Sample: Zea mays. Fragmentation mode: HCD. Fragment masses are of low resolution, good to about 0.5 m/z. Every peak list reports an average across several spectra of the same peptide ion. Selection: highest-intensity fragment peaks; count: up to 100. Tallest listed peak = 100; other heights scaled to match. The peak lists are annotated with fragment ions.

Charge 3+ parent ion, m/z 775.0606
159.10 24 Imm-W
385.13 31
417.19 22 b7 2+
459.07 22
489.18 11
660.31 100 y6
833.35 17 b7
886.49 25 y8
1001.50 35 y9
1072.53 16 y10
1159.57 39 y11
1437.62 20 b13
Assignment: WLDM(ox)ASLM(ox)LASADLLLTSPSR 70%; else W(ox)LDMASLM(ox)LASADLLLTSPSR 15%